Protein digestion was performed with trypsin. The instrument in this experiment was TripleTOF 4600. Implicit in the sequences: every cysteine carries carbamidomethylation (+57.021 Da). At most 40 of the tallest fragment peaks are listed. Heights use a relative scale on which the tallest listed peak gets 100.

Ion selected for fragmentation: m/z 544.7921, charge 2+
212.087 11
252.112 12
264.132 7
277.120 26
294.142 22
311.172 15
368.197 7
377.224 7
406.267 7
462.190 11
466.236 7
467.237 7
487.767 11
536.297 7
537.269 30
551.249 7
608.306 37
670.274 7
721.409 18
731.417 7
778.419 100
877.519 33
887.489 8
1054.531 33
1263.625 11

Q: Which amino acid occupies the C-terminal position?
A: Lysine, i.e. K.

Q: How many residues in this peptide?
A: 11 residues in total.

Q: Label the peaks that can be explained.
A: 466.236 [y4], 537.269 [y5], 608.306 [y6], 778.419 [y8], 487.767 [y10++], 311.172 [b3], 368.197 [b4], 294.142 [b3-NH3]

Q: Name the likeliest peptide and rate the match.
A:
1. NPVGLAAGFDK: 99%

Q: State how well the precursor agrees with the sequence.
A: From the calculated m/z, 544.7904, an error of +3.2 ppm follows.